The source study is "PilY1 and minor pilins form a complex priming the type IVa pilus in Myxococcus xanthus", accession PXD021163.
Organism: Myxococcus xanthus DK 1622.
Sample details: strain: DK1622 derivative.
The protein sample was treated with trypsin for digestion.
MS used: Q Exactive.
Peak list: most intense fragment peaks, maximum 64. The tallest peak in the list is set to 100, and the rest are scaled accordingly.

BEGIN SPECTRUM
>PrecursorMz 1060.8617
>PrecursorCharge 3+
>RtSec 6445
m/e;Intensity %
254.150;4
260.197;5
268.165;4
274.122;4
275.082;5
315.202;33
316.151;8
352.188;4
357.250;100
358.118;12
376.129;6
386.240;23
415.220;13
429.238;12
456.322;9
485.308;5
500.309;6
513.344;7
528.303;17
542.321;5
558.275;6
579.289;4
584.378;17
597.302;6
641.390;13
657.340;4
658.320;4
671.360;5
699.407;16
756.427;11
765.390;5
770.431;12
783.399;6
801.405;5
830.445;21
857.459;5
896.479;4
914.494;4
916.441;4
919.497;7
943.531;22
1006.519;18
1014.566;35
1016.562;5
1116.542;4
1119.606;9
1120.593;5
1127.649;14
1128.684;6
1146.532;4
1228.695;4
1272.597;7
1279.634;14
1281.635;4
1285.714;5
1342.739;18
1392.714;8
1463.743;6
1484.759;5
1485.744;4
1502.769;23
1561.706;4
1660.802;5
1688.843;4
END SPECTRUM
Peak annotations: 260.197 [y2 +LK]; 357.250 [y3 +P]; 456.322 [y4 +V]; 513.344 [y5 +G]; 584.378 [y6 +A]; 699.407 [y7 +D]; 830.445 [y8 +M]; 943.531 [y9 +L]; 1014.566 [y10 +A]; 1127.649 [y11 +L]; 1228.695 [y12 +T]; 1285.714 [y13 +G]; 1342.739 [y14 +G]; 1502.769 [y15 +C[Carbamidomethyl]]; 415.220 [b4]; 528.303 [b5 +I]; 641.390 [b6 +L]; 770.431 [b7 +E]; 857.459 [b8 +S]; 1116.542 [b11 +N[Deamidated]GS]; 1484.759 [y15-18]; 1485.744 [y15-17]; 1272.597 [b13-18]; 1561.706 [b16-18]; 500.309 [a5]; 254.150 [int GVP]; 275.082 [int C[Carbamidomethyl]GG]; 316.151 [int SDI]; 376.129 [int C[Carbamidomethyl]GGT]; 429.238 [int SDIL]
Candidate: LVSDILESN[Deamidated]GSSSMASVC[Carbamidomethyl]GGTLALMDAGVPLK [likely, 70%]; or LVSDILESNGSSSMASVC[Carbamidomethyl]GGTLALMDAGVPLK selected as M+1 [unlikely, 15%]
Protein match: Polyribonucleotide nucleotidyltransferase (pnp, Q1DAM1)
Taxon: Myxococcus xanthus